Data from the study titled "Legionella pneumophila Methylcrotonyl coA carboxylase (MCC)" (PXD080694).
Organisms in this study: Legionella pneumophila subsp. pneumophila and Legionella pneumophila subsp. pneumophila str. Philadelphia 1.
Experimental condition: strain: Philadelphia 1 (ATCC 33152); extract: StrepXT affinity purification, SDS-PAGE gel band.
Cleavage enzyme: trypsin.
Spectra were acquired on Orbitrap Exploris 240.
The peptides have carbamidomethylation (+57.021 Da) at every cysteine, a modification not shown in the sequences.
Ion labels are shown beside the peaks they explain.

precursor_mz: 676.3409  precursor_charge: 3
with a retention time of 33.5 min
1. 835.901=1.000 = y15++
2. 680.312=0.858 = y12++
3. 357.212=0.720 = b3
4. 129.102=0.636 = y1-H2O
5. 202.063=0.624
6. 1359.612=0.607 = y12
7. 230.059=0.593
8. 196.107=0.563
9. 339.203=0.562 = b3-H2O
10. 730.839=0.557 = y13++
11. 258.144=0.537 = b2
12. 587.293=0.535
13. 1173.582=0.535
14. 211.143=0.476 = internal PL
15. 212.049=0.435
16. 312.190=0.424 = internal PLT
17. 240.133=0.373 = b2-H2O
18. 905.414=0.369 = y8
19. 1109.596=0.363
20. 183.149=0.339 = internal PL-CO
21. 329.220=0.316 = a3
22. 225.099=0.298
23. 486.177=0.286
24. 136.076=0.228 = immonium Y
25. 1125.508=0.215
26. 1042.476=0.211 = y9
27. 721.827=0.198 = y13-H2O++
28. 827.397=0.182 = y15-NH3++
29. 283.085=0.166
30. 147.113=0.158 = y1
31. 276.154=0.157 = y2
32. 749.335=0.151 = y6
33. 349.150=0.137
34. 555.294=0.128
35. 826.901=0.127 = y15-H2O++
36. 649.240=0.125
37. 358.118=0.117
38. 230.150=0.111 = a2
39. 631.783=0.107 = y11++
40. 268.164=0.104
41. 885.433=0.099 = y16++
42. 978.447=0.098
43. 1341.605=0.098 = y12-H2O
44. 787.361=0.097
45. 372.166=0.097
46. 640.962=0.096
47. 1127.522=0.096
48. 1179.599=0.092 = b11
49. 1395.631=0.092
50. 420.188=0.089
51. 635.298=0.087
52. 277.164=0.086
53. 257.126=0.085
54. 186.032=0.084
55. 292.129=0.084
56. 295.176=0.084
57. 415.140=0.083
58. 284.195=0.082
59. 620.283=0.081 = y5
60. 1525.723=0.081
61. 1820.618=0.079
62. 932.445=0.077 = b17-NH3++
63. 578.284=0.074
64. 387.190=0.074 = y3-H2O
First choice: TK[Formyl]VPLTPGYHGVEQSEEK
Match probability: 70%
Alternatives: [Formyl]-TKVPLTPGYHGVEQSEEK, 15%
Protein: Biotin carboxylase (lpg1829, Q5ZUG9)
Location: 149-166
Taxon: Legionella pneumophila
Measured neutral mass: 2026.001 Da